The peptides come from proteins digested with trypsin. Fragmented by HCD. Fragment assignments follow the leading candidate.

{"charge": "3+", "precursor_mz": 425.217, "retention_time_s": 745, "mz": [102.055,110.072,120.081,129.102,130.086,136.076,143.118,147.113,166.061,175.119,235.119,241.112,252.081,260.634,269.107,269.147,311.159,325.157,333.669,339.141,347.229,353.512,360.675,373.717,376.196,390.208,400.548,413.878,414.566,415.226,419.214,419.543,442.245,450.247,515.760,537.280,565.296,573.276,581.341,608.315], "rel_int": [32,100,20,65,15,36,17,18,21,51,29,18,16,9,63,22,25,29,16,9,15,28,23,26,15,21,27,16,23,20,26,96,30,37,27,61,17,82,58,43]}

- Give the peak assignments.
  y1 175.119, y4 450.247, y6 608.315, y9(2+) 515.760, y10(2+) 573.276, b4(2+) 269.147, b5(2+) 333.669, y3-NH3 376.196, b4-NH3(2+) 260.634, b5-NH3(2+) 325.157, b6-NH3(2+) 360.675, prec-H2O(3+) 419.214, prec-NH3(3+) 419.543, E immonium 102.055, H immonium 110.072, F immonium 120.081

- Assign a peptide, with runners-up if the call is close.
  - KDRHEASGFAR - 99%

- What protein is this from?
  Splicing factor 45 (RBM17, Q96I25), residues 139 to 149.

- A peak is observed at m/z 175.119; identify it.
  The peak at m/z 175.119 is the ion y1, which here means the last residue (R), charge 1+.

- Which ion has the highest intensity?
  The ion H immonium accounts for m/z 110.072: the immonium ion of histidine.

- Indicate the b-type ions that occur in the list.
  b4 and b5.